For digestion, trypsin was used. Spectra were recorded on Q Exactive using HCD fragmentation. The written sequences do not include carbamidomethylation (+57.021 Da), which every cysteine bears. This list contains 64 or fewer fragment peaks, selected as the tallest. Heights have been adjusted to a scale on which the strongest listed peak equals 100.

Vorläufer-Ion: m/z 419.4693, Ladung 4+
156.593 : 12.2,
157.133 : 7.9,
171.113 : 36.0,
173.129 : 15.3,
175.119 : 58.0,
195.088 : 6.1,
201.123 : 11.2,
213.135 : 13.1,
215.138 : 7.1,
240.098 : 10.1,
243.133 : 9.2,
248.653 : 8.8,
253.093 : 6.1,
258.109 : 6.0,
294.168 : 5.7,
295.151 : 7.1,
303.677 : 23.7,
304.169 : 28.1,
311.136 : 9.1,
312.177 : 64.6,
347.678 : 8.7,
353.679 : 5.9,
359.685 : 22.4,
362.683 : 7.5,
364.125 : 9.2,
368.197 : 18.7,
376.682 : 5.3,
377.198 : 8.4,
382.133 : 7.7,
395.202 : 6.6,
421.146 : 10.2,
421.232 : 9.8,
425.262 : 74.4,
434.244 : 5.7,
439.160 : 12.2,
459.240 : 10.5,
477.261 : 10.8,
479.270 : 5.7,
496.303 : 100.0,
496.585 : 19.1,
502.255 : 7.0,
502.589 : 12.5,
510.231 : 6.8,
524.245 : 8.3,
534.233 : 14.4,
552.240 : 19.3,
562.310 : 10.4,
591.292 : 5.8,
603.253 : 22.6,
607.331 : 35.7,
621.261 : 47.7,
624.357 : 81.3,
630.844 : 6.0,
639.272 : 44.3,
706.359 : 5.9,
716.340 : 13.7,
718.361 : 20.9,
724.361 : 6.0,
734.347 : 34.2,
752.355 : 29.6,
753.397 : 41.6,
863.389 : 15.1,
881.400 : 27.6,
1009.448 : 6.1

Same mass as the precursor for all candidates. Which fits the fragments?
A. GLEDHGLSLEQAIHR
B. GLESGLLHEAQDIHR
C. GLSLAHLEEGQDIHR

A
In terms of matched b and y ions, the counts are 16 for A, 8 for B and 7 for C.

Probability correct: 99%
What each peak is:
156.593 y2^2+
171.113 b2
173.129 int(LS-CO)
175.119 y1
195.088 int(HG)
201.123 int(LS)
213.135 y3^2+
215.138 int(LE-CO)
240.098 int(EQ-H2O)
243.133 int(LE)
248.653 y4^2+
253.093 int(DH)
258.109 int(EQ)
294.168 y2-H2O
295.151 y2-NH3
304.169 y5-NH3^2+
312.177 y2
364.125 int(EDH-H2O)
368.197 y6-H2O^2+
382.133 int(EDH)
395.202 int(HGLS)
425.262 y3
439.160 int(EDHG)
459.240 y12^3+
477.261 y8^2+
479.270 y4-NH3
496.303 y4
502.255 y13^3+
502.589 y13^3+ isotope
524.245 a5
534.233 b5-H2O
552.240 b5
562.310 y10^2+
607.331 y5-NH3
624.357 y5
630.844 y11^2+
753.397 y6